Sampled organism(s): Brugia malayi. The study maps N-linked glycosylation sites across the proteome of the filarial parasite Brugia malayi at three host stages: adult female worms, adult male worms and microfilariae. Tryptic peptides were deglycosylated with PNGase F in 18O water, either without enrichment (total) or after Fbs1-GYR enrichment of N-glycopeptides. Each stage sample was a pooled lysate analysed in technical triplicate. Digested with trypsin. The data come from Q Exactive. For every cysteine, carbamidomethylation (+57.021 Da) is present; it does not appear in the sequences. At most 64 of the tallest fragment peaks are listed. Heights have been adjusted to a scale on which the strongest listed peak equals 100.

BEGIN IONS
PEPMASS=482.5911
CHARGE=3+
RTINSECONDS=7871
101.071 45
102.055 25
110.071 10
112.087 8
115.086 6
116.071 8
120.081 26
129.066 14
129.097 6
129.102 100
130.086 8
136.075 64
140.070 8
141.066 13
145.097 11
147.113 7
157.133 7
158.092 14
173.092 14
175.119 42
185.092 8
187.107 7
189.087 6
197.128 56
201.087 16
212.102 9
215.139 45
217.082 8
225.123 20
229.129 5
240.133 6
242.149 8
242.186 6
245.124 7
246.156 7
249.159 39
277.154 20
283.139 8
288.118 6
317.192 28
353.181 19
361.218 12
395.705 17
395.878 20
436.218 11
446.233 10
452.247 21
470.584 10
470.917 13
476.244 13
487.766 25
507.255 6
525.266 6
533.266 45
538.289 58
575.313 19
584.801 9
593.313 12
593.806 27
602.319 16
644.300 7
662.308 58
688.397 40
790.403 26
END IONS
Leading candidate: ELQTALKESEAAR
Certainty: confident
Calculated mass: 1444.7522 Da
Precursor mass error: -0.5 ppm
Explained intensity: 53%
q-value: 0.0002
Neutral mass: 1444.751 Da
Stretches of unproven order: E1-L2
Assignments: 101.071 is immonium Q; 102.055 is a1; 112.087 is immonium R-NH3; 145.097 is int(TA-CO); 158.092 is y1-NH3; 173.092 is int(TA); 175.119 is y1; 189.087 is int(ES-CO); 201.087 is int(EA); 215.139 is a2; 217.082 is int(ES); 225.123 is b2-H2O; 229.129 is y2-NH3; 242.149 is int(LQ); 242.186 is int(LK); 246.156 is y2; 288.118 is int(SEA); 317.192 is y3; 353.181 is b3-H2O; 395.705 is y7++; 446.233 is y4; 452.247 is y8++; 487.766 is y9++; 525.266 is b5-H2O; 533.266 is y5; 538.289 is y10++; 593.313 is y11-H2O++; 593.806 is y11-NH3++; 602.319 is y11++; 644.300 is y6-H2O; 662.308 is y6; 790.403 is y7
Probable second peptide in the scan: YLIVDVSR (2+), giving 277.154 is b2; 361.218 is y3; 476.244 is y4; 575.313 is y5; 688.397 is y6